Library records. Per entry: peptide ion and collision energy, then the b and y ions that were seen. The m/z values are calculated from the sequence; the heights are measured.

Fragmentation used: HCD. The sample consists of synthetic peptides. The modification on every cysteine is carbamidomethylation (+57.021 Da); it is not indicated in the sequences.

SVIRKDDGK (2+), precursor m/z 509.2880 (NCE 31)
<pre>
147.113 (230) [y1+]
187.108 (190) [b2+]
204.134 (749) [y2+]
319.161 (260) [y3+]
407.725 (80) [b7++]
416.238 (90) [y7++]
434.188 (40) [y4+]
436.235 (30) [b8++]
456.293 (50) [b4+]
465.772 (40) [y8++]
562.283 (40) [y5+]
584.388 (70) [b5+]
699.415 (390) [b6+]
718.384 (70) [y6+]
814.442 (999) [b7+]
831.468 (230) [y7+]
871.463 (220) [b8+]
</pre>

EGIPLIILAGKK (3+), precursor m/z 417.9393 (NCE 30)
<pre>
147.113 (90) [y1+]
187.071 (80) [b2+]
202.137 (30) [y4++]
258.679 (40) [y5++]
275.208 (50) [y2+]
300.155 (40) [b3+]
315.221 (40) [y6++]
332.229 (200) [y3+]
371.763 (40) [y7++]
397.208 (60) [b4+]
403.266 (519) [y4+]
428.305 (70) [y8++]
476.831 (999) [y9++]
510.292 (120) [b5+]
516.350 (529) [y5+]
623.376 (80) [b6+]
629.434 (609) [y6+]
736.460 (10) [b7+]
742.519 (729) [y7+]
855.603 (240) [y8+]
952.655 (20) [y9+]
</pre>

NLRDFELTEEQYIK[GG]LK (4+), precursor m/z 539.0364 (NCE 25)
<pre>
147.113 (120) [y1+]
228.134 (40) [b2+]
260.197 (230) [y2+]
308.213 (70) [y4++]
323.669 (20) [b5++]
384.235 (40) [b3+]
388.190 (210) [b6++]
389.745 (90) [y5++]
422.563 (40) [y9+++]
444.732 (50) [b7++]
460.257 (50) [y10+++]
495.256 (140) [b8++]
499.262 (60) [b4+]
502.335 (999) [y3+]
518.295 (120) [y7++]
559.777 (110) [b9++]
582.817 (130) [y8++]
615.419 (669) [y4+]
624.299 (250) [b10++]
633.340 (599) [y9++]
642.670 (80) [y14+++]
646.331 (210) [b5+]
680.365 (140) [y15+++]
688.328 (130) [b11++]
689.882 (420) [y10++]
754.404 (60) [y11++]
769.860 (70) [b12++]
775.373 (779) [b6+]
778.482 (569) [y5+]
888.457 (320) [b7+]
906.541 (150) [y6+]
989.505 (90) [b8+]
1035.583 (140) [y7+]
1118.548 (80) [b9+]
1164.626 (50) [y8+]
1247.590 (40) [b10+]
1375.649 (30) [b11+]
</pre>

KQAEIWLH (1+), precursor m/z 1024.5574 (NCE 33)
<pre>
156.077 (999) [y1+]
257.161 (140) [b2+]
269.161 (390) [y2+]
328.198 (130) [b3+]
455.240 (470) [y3+]
457.241 (300) [b4+]
568.324 (220) [y4+]
570.325 (529) [b5+]
697.367 (70) [y5+]
756.404 (539) [b6+]
768.404 (130) [y6+]
869.488 (529) [b7+]
</pre>